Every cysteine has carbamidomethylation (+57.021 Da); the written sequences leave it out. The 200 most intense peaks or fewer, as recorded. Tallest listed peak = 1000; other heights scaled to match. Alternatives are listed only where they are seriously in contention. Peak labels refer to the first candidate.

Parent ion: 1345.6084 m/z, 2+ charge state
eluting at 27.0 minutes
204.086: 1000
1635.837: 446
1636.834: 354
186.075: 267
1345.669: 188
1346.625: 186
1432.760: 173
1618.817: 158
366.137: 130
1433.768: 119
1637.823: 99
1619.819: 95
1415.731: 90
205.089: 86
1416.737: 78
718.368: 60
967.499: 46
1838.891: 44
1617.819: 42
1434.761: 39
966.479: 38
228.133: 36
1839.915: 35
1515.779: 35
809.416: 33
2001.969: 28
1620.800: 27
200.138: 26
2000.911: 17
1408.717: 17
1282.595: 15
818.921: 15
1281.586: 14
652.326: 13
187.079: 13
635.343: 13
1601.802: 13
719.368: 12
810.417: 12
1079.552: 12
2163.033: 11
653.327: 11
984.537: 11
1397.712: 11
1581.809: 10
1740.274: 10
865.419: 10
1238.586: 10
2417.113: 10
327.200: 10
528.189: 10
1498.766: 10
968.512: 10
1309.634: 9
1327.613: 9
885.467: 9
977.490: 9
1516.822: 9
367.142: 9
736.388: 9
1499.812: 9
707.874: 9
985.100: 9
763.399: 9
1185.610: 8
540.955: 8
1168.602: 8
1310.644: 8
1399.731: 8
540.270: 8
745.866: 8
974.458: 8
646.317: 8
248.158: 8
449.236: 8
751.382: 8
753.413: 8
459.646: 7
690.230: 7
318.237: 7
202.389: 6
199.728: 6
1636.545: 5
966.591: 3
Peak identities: none
Best match: no peptide assigned
Measured neutral mass: 2689.202 Da

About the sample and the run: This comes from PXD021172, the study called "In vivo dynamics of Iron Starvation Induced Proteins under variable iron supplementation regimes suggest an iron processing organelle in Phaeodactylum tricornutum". The sample was obtained from Phaeodactylum tricornutum. The sample: material: cells. Proteolysis: trypsin. Spectra from Q Exactive Plus.